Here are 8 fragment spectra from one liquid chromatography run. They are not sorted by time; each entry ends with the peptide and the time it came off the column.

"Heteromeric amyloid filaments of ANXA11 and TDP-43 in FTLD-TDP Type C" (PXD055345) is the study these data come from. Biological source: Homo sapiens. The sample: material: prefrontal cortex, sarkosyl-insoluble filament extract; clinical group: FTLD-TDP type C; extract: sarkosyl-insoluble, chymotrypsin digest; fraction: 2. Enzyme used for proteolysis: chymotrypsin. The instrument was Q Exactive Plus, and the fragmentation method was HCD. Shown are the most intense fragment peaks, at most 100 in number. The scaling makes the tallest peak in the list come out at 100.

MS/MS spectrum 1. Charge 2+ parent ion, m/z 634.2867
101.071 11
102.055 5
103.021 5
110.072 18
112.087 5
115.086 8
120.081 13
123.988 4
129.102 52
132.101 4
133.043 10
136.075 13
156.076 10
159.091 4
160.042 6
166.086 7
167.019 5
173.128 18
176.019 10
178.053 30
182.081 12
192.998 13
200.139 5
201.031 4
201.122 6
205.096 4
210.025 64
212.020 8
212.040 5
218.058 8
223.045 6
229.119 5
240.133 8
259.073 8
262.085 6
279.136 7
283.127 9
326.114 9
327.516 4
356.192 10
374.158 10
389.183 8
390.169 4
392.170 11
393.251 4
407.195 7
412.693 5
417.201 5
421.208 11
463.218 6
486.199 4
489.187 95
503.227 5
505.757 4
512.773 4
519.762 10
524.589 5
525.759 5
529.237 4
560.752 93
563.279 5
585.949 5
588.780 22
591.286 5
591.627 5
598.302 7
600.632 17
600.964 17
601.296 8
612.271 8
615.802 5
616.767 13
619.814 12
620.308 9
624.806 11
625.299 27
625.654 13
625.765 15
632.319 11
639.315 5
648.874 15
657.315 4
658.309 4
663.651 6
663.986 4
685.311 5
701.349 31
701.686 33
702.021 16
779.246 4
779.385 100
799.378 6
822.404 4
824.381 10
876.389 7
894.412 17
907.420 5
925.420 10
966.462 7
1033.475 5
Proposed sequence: GC[Carbamidomethyl]RDPVRTC[Carbamidomethyl]F - almost certain
Fragment ions:
* 166.09 = y1
* 326.11 = y2
* 779.39 = y6
* 894.41 = y7
* 525.76 = y8++
* 218.06 = b2
* 374.16 = b3
* 489.19 = b4
* 685.31 = b6
* 421.21 = b7++
* 1033.48 = y8-NH3
* 824.38 = b7-NH3
* 412.69 = b7-NH3++
* 925.42 = b8-NH3
* 463.22 = b8-NH3++
* 657.32 = a6
* 625.77 = precursor-NH3++
* 112.09 = imm(R-NH3)
* 120.08 = imm(F)
* 133.04 = imm(C(cam))
Recorded at 34.1 min

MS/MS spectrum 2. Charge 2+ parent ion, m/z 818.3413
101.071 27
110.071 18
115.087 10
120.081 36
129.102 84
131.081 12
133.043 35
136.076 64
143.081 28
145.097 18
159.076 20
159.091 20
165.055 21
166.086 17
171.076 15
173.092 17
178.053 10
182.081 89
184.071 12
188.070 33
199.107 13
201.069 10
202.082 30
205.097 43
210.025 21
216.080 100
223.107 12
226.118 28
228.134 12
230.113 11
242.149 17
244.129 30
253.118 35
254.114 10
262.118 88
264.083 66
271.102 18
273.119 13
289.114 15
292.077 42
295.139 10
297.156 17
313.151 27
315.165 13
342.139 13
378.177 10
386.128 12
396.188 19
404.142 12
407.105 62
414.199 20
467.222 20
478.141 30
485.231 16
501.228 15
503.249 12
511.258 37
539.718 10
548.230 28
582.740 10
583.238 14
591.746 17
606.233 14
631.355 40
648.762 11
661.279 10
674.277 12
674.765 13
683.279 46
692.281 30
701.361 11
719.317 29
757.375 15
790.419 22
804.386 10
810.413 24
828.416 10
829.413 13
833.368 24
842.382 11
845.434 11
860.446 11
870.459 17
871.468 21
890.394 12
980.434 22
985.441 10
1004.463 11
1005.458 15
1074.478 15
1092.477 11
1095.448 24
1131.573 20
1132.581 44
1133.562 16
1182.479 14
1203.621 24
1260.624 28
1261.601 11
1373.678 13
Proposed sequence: C[Carbamidomethyl]MDAKINFDSNSAY - almost certain
Fragment ions:
* 182.08 = y1
* 253.12 = y2
* 292.08 = b2
* 407.11 = b3
* 478.14 = b4
* 606.23 = b5
* 719.32 = b6
* 833.37 = b7
* 980.43 = b8
* 1095.45 = b9
* 548.23 = b9++
* 1182.48 = b10
* 591.75 = b10++
* 648.76 = b11++
* 692.28 = b12++
* 539.72 = b9-NH3++
* 582.74 = b10-H2O++
* 583.24 = b10-NH3++
* 683.28 = b12-H2O++
* 133.04 = a1
* 264.08 = a2
* 271.10 = SNS-H2O internal
* 273.12 = NSA internal
* 289.11 = SNS internal
* 315.17 = DAK internal
* 404.14 = DSNS internal
* 120.08 = imm(F)
* 136.08 = imm(Y)
Recorded at 68.7 min

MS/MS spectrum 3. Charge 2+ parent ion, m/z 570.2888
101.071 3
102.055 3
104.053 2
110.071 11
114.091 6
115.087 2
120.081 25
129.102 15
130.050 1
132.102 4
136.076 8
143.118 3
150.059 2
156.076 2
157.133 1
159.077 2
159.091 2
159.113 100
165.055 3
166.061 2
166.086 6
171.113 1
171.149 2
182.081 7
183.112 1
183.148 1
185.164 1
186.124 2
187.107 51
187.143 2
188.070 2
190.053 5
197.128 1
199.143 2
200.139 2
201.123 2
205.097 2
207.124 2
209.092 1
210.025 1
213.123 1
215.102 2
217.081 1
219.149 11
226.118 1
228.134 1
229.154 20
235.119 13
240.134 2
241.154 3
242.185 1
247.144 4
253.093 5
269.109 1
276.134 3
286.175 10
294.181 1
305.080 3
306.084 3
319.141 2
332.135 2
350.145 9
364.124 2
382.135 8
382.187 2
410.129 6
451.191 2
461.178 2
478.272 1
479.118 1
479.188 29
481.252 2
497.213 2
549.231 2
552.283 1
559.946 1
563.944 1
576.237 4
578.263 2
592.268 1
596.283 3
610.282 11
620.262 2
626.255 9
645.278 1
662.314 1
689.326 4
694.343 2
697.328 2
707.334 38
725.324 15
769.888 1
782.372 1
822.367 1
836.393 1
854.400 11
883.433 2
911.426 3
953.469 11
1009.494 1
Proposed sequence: SVVFPHDEPL - almost certain
Fragment ions:
* 132.10 = y1
* 229.15 = y2
* 610.28 = y5
* 707.33 = y6
* 854.40 = y7
* 953.47 = y8
* 187.11 = b2
* 286.18 = b3
* 911.43 = b8
* 114.09 = y1-H2O
* 592.27 = y5-H2O
* 689.33 = y6-H2O
* 836.39 = y7-H2O
* 159.11 = a2
* 883.43 = a8
* 171.15 = VV-CO internal
* 199.14 = VV internal
* 207.12 = PH-CO internal
* 219.15 = VF-CO internal
* 235.12 = PH internal
* 247.14 = VF internal
* 253.09 = HD internal
* 350.15 = PHD internal
* 364.12 = HDE-H2O internal
* 382.14 = HDE internal
* 382.19 = FPH internal
* 479.19 = PHDE internal
* 481.25 = VFPH internal
* 497.21 = FPHD internal
* 576.24 = PHDEP internal
* 102.06 = imm(E)
* 110.07 = imm(H)
* 120.08 = imm(F)
Recorded at 75.0 min

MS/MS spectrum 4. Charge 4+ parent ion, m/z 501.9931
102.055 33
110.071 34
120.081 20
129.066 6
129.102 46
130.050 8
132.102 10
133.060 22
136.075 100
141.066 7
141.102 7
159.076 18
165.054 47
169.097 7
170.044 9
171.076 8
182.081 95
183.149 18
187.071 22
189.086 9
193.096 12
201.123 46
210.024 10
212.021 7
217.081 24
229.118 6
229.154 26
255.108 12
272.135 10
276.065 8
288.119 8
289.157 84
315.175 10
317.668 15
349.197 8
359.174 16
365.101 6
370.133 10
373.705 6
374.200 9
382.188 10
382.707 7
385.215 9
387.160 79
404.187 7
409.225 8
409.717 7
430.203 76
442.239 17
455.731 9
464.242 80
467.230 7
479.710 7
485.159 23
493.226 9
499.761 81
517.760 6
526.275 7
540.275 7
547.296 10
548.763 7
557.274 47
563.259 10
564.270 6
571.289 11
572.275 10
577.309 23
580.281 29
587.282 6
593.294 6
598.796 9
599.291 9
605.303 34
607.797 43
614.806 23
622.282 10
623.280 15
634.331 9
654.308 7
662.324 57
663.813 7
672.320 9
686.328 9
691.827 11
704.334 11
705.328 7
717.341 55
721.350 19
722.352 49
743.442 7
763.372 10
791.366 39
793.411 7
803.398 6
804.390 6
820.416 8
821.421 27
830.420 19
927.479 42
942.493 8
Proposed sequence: DLRGYGETDAPIHRQNY - almost certain
Fragment ions:
* 182.08 = y1
* 580.28 = y4
* 717.34 = y5
* 359.17 = y5++
* 830.42 = y6
* 927.48 = y7
* 464.24 = y7++
* 499.76 = y8++
* 557.27 = y9++
* 607.80 = y10++
* 672.32 = y11++
* 229.12 = b2
* 385.22 = b3
* 442.24 = b4
* 605.30 = b5
* 662.32 = b6
* 791.37 = b7
* 563.26 = y4-NH3
* 455.73 = y7-NH3++
* 548.76 = y9-NH3++
* 598.80 = y10-H2O++
* 691.83 = y12-H2O++
* 704.33 = b13-H2O++
* 201.12 = a2
* 577.31 = a5
* 634.33 = a6
* 763.37 = a7
* 141.10 = AP-CO internal
* 159.08 = GE-CO internal
* 169.10 = AP internal
* 187.07 = GE internal
* 189.09 = TD-CO internal
* 217.08 = TD internal
* 288.12 = GET internal
* 102.06 = imm(E)
* 110.07 = imm(H)
* 136.08 = imm(Y)
Recorded at 45.7 min

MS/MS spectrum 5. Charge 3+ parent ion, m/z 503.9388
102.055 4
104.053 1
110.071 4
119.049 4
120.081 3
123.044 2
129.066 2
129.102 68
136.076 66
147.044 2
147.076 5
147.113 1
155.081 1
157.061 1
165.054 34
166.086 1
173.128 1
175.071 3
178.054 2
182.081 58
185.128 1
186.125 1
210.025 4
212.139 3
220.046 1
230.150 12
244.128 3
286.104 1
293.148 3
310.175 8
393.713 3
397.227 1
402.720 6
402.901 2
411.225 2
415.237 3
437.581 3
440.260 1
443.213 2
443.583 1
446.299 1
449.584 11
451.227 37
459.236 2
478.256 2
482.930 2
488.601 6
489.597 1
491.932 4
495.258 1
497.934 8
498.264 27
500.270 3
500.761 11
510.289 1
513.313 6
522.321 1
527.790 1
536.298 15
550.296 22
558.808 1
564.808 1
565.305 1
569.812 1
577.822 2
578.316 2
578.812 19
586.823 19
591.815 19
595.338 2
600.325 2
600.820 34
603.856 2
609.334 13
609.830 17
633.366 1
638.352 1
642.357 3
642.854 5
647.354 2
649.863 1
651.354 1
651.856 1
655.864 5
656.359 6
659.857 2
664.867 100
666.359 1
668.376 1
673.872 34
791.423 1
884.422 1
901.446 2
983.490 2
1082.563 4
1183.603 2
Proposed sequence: SSEARVRDVVTKY - almost certain
Fragment ions:
* 182.08 = y1
* 310.18 = y2
* 411.23 = y3
* 510.29 = y4
* 603.86 = y10++
* 402.90 = y10+++
* 668.38 = y11++
* 175.07 = b2
* 393.71 = b7++
* 901.45 = b8
* 451.23 = b8++
* 500.76 = b9++
* 550.30 = b10++
* 600.82 = b11++
* 664.87 = b12++
* 293.15 = y2-NH3
* 595.34 = y10-NH3++
* 659.86 = y11-NH3++
* 157.06 = b2-H2O
* 286.10 = b3-H2O
* 884.42 = b8-NH3
* 983.49 = b9-NH3
* 1082.56 = b10-NH3
* 1183.60 = b11-NH3
* 591.82 = b11-H2O++
* 655.86 = b12-H2O++
* 656.36 = b12-NH3++
* 147.08 = a2
* 497.93 = precursor-H2O+++
* 498.26 = precursor-NH3+++
* 212.14 = TK-H2O internal
* 230.15 = TK internal
* 102.06 = imm(E)
* 136.08 = imm(Y)
Recorded at 35.0 min

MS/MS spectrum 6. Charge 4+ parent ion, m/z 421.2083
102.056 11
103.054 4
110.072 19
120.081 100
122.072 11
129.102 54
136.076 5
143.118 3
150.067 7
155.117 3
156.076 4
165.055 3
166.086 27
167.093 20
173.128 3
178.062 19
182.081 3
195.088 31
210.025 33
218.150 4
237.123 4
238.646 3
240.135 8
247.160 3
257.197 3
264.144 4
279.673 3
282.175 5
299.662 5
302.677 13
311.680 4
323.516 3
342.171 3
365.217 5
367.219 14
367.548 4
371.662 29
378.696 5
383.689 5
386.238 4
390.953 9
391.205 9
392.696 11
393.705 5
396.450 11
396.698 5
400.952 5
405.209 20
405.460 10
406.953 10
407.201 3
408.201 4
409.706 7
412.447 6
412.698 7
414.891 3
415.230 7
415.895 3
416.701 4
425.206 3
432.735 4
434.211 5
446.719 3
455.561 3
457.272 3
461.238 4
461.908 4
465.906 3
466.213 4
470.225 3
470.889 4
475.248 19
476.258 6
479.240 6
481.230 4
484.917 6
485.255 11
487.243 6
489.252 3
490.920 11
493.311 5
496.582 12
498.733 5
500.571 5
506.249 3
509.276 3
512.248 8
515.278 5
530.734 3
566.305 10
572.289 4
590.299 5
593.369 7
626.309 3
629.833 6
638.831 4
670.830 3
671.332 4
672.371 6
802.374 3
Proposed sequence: GHGRFQTM[Oxidation]EEKKAF - almost certain
Fragment ions:
* 166.09 = y1
* 237.12 = y2
* 365.22 = y3
* 493.31 = y4
* 247.16 = y4++
* 311.68 = y5++
* 496.58 = y12+++
* 406.95 = y13++++
* 195.09 = b2
* 342.17 = b6++
* 392.70 = b7++
* 466.21 = b8++
* 530.73 = b9++
* 506.25 = b13+++
* 238.65 = y4-NH3++
* 302.68 = y5-H2O++
* 383.69 = b7-H2O++
* 167.09 = a2
* 405.21 = precursor-CH4SO++++
* 416.70 = precursor-H2O++++
* 386.24 = EKK internal
* 515.28 = EEKK internal
* 102.06 = imm(E)
* 110.07 = imm(H)
* 120.08 = imm(F)
* 405.46 = precursor-CH4SO++++ isotope
* 407.20 = y13++++ isotope
Recorded at 18.6 min

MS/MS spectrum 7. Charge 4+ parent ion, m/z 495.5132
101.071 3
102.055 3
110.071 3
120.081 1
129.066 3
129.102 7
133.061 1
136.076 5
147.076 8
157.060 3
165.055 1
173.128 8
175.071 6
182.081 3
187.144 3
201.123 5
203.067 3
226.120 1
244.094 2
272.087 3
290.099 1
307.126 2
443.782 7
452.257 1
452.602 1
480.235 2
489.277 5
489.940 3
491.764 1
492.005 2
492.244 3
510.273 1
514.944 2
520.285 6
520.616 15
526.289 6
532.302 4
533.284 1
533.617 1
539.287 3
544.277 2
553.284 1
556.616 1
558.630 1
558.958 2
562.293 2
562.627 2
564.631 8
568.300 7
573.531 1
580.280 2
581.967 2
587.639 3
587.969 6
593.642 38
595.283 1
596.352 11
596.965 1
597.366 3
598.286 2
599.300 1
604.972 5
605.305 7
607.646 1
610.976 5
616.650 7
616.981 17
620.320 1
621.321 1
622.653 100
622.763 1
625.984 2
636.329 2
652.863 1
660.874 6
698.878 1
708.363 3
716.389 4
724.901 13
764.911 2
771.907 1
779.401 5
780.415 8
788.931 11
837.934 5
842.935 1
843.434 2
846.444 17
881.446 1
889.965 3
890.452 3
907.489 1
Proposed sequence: ISSDQQEKRKAIREQY - almost certain
Fragment ions:
* 182.08 = y1
* 595.28 = y4
* 708.36 = y5
* 779.40 = y6
* 532.30 = y8++
* 596.35 = y9++
* 660.87 = y10++
* 724.90 = y11++
* 788.93 = y12++
* 526.29 = y12+++
* 846.44 = y13++
* 564.63 = y13+++
* 889.97 = y14++
* 593.64 = y14+++
* 622.65 = y15+++
* 201.12 = b2
* 716.39 = y11-NH3++
* 780.42 = y12-NH3++
* 837.93 = y13-NH3++
* 881.45 = y14-NH3++
* 173.13 = a2
* 147.08 = SS-CO internal
* 157.06 = SS-H2O internal
* 175.07 = SS internal
* 203.07 = SD internal
* 244.09 = DQ internal
* 272.09 = SSD-H2O internal
* 290.10 = SSD internal
* 101.07 = imm(Q)
* 102.06 = imm(E)
* 136.08 = imm(Y)
Recorded at 16.0 min

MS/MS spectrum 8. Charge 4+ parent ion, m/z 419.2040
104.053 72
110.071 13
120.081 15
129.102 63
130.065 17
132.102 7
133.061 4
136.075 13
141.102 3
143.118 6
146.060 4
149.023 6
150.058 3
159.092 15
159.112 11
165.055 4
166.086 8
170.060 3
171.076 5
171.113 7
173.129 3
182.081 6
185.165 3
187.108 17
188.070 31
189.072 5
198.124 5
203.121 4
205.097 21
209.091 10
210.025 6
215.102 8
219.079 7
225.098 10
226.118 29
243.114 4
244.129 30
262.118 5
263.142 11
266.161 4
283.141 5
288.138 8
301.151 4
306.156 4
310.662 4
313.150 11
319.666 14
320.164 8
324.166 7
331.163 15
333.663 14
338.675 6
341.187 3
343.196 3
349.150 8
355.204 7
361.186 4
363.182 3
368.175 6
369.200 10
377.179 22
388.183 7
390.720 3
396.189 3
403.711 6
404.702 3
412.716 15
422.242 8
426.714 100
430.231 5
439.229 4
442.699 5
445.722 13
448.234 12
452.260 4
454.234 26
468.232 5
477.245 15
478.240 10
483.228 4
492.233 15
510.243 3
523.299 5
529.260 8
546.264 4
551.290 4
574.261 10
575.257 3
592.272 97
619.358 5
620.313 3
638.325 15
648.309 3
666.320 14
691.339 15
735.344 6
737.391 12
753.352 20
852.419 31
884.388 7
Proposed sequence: VSHKADVDMVDKSGW - almost certain
Fragment ions:
* 205.10 = y1
* 262.12 = y2
* 349.15 = y3
* 477.25 = y4
* 592.27 = y5
* 691.34 = y6
* 187.11 = b2
* 324.17 = b3
* 452.26 = b4
* 523.30 = b5
* 638.33 = b6
* 319.67 = b6++
* 737.39 = b7
* 369.20 = b7++
* 852.42 = b8
* 426.71 = b8++
* 492.23 = b9++
* 574.26 = y5-H2O
* 306.16 = b3-H2O
* 620.31 = b6-H2O
* 310.66 = b6-H2O++
* 483.23 = b9-H2O++
* 159.11 = a2
* 215.10 = DV internal
* 225.10 = SH internal
* 244.13 = DK internal
* 266.16 = HK internal
* 313.15 = DKS-H2O internal
* 331.16 = DKS internal
* 343.20 = VDK internal
* 388.18 = DKSG internal
* 430.23 = VDKS internal
* 104.05 = imm(M)
* 110.07 = imm(H)
* 159.09 = imm(W)
Recorded at 46.8 min